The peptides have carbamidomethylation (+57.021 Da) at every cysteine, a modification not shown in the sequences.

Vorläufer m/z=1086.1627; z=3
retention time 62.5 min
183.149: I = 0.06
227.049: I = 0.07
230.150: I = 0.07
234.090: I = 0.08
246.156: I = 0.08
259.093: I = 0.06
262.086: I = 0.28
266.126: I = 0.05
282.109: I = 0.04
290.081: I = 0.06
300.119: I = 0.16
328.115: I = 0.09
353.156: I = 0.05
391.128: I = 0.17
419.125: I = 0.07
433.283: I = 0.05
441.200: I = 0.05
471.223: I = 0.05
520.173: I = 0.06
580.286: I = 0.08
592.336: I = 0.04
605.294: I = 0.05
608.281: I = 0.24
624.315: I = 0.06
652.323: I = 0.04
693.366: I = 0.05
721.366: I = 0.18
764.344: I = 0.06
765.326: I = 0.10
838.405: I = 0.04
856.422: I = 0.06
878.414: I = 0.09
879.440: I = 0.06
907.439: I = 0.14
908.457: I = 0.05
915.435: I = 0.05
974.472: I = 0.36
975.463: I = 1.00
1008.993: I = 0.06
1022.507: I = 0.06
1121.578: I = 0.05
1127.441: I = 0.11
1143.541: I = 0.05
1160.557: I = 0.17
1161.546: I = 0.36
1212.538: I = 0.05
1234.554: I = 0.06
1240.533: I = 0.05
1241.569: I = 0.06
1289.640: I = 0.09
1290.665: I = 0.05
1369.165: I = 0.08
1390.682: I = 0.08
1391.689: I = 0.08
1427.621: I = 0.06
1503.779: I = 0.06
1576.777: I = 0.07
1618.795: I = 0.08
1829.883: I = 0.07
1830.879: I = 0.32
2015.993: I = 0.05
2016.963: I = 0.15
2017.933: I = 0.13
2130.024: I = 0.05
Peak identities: 246.156 -> y2, 605.294 -> y5, 765.326 -> y6, 878.414 -> y7, 975.463 -> y8, 1161.546 -> y9, 1289.640 -> y10, 1390.682 -> y11, 1503.779 -> y12, 1618.795 -> y13, 1830.879 -> y15, 2016.963 -> y16, 1008.993 -> y16^2, 2130.024 -> y17, 1369.165 -> y24^2, 262.086 -> b2, 391.128 -> b3, 520.173 -> b4, 1127.441 -> b11, 1240.533 -> b12, 1143.541 -> y9-18, 907.439 -> y15-17^2, 1160.557 -> y19-18^2, 234.090 -> a2, 1212.538 -> a12, 230.150 -> TK internal, 259.093 -> EE internal, 266.126 -> GAH internal, 290.081 -> CE internal, 328.115 -> PDD internal, 419.125 -> CEE internal, 441.200 -> PDDI internal, 471.223 -> PASSGA internal, 1391.689 -> y11 isotope
Candidates, best first:
* TCEEPASSGAHIWPDDITKWPICTEQ[+0.9840]AR (0.95)
PTMs: deamidation on Q26
Theoretical neutral mass: 3255.4601 Da
Cleavages seen: 16 of 27
Taxon: Homo sapiens
Measured neutral mass: 3255.466 Da

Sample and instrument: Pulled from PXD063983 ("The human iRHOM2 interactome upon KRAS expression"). Sample species: Homo sapiens. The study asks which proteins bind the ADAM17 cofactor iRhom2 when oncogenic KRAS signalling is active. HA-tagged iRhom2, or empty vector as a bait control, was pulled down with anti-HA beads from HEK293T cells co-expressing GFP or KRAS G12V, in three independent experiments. Sample conditions: material: cells (anti-HA immunoprecipitate); genotype: HA-iRhom2 wild type; treatment: GFP control; medium: DMEM high glucose with 10% FBS; extract: anti-HA pull-down, on-bead tryptic digest. Protease: trypsin. Instrument: Q Exactive; fragmentation: HCD.